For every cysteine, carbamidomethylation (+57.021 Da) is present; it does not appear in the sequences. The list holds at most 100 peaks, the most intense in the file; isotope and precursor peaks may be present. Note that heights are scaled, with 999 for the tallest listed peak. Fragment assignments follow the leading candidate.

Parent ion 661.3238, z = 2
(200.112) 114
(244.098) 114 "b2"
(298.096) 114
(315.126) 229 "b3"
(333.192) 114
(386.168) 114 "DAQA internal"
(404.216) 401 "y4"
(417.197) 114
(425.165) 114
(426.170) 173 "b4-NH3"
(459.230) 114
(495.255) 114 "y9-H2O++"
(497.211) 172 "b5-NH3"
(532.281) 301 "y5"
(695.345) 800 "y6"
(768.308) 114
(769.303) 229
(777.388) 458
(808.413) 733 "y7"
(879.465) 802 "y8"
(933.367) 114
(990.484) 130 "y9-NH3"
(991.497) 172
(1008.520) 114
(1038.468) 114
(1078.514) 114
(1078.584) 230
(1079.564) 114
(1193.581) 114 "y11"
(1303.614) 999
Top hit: QDAQALYQAGEK [99%]
Theoretical neutral mass: 1320.6310 Da
Precursor error: +1.6 ppm
Matched intensity: 55%
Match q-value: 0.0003
Protein's organism: Fasciola hepatica
Measured neutral mass: 1320.633 Da
Stretches of unproven order: A9-K12

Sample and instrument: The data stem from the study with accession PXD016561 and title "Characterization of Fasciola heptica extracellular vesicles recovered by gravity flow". The sample was obtained from Fasciola hepatica. Experimental condition: material: extracellular vesicles from excretory-secretory products; time: adult stage, 5 h culture; extract: gravity flow dialysis isolation. The digest was prepared with trypsin.